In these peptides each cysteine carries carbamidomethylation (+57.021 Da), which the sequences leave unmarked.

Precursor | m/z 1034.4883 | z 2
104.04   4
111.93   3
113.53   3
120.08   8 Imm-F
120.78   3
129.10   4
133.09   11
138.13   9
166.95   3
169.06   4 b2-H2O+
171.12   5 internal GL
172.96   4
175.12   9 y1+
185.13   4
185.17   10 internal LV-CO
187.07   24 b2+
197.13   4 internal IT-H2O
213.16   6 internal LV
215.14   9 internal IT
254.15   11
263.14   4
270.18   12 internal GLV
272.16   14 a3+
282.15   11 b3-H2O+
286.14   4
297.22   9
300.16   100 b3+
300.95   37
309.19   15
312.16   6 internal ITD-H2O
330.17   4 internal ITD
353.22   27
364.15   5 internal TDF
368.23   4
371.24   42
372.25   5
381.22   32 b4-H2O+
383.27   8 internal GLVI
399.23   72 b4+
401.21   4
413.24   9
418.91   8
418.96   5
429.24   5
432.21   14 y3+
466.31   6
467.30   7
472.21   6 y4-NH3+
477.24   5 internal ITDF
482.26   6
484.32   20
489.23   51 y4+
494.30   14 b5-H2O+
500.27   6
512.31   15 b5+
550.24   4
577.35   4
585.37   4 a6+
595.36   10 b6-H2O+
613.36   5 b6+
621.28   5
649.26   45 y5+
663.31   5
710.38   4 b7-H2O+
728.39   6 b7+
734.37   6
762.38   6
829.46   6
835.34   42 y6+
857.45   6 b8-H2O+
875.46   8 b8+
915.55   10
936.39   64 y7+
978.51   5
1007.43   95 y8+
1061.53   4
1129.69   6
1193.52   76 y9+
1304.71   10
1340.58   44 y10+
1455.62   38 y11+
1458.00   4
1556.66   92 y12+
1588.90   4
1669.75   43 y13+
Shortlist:
- EGLVITDFWATWCGPCR, 99%
Chemical formula: C93H134N24O26S2
Precursor error: +13.4 ppm
Intensity explained: 74%
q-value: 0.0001
Observed mass: 2066.962 Da

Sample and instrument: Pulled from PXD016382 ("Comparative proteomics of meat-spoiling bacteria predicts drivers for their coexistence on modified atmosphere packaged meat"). The sample: material: bacterial cells; medium: meat simulation medium; time: exponential growth phase. Protein cleavage by trypsin. The fragmentation method was HCD, and the measurements were made on Q Exactive HF-X.